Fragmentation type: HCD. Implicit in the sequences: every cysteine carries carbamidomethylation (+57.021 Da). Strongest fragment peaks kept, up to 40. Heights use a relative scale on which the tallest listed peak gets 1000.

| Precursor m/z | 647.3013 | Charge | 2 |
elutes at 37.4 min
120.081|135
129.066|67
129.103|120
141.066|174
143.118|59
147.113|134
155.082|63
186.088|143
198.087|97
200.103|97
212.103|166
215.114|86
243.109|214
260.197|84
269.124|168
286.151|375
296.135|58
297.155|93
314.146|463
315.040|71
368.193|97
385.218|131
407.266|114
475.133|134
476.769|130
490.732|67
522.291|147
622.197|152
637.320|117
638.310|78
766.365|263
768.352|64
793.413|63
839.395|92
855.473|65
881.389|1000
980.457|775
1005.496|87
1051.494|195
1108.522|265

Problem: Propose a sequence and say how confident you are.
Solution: GGAGAVDEDDFIK
P(correct): 99%
Also possible: none

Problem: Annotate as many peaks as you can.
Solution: 120.081 -> imm(F) | 129.066 -> int(GA) | 129.103 -> y1-H2O+ | 147.113 -> y1+ | 186.088 -> b3+ | 200.103 -> int(AGA) | 215.114 -> a4+ | 243.109 -> b4+ | 260.197 -> y2+ | 286.151 -> a5+ | 296.135 -> b5-H2O+ | 314.146 -> b5+ | 407.266 -> y3+ | 475.133 -> int(DEDD) | 490.732 -> y8++ | 522.291 -> y4+ | 637.320 -> y5+ | 766.365 -> y6+ | 881.389 -> y7+ | 980.457 -> y8+ | 1051.494 -> y9+ | 1108.522 -> y10+

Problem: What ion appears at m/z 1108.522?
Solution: The ion observed at m/z 1108.522 is y10+. It represents the last 10 residues (GAVDEDDFIK), charge 1+.

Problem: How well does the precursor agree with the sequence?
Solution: The m/z calculates to 647.3015, so the error is -0.3 ppm.

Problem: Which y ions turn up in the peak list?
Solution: y1, y2, y3, y4, y5, y6, y7, y8, y9 and y10.